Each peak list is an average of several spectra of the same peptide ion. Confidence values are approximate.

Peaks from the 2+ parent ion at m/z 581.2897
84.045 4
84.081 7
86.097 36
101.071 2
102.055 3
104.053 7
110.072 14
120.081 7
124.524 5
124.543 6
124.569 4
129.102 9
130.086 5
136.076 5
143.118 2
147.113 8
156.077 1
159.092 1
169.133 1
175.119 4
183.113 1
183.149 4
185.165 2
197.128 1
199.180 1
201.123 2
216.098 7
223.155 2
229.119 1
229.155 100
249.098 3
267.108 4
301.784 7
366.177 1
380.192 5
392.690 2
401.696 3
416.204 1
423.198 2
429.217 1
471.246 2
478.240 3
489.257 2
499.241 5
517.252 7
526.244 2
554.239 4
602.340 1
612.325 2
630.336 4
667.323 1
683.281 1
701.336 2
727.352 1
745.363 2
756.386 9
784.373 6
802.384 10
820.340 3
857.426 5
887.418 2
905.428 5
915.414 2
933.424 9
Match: EHIHIDGMPL [99%]
Source protein: tRNA modification GTPase MnmE (mnmE, P25522); Protein positions: 257-266; Species: Escherichia coli
Peak annotations:
84.045 4 E-H2O immonium
84.081 7 unassigned
86.097 36 L/I immonium
101.071 2 unassigned
102.055 3 a1
104.053 7 M immonium
110.072 14 H immonium
120.081 7 unassigned
124.524 5 unassigned
124.543 6 unassigned
124.569 4 unassigned
129.102 9 unassigned
130.086 5 unassigned
136.076 5 unassigned
143.118 2 unassigned
147.113 8 unassigned
156.077 1 unassigned
159.092 1 unassigned
169.133 1 unassigned
175.119 4 unassigned
183.113 1 unassigned
183.149 4 unassigned
185.165 2 unassigned
197.128 1 unassigned
199.180 1 unassigned
201.123 2 internal-ID-CO
216.098 7 unassigned
223.155 2 unassigned
229.119 1 internal-ID
229.155 100 y2
249.098 3 b2-H2O
267.108 4 b2
301.784 7 unassigned
366.177 1 internal-HID
380.192 5 b3
392.690 2 b7-H2O++
401.696 3 b7++
416.204 1 unassigned
423.198 2 internal-HIDG
429.217 1 unassigned
471.246 2 unassigned
478.240 3 unassigned
489.257 2 a4
499.241 5 b4-H2O
517.252 7 b4
526.244 2 unassigned
554.239 4 unassigned
602.340 1 a5
612.325 2 b5-H2O
630.336 4 b5
667.323 1 unassigned
683.281 1 unassigned
701.336 2 unassigned
727.352 1 b6-H2O
745.363 2 b6
756.386 9 unassigned
784.373 6 b7-H2O
802.384 10 b7
820.340 3 unassigned
857.426 5 unassigned
887.418 2 unassigned
905.428 5 a8
915.414 2 b8-H2O
933.424 9 b8

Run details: Material from Escherichia coli was analysed. The data were collected using HCD fragmentation.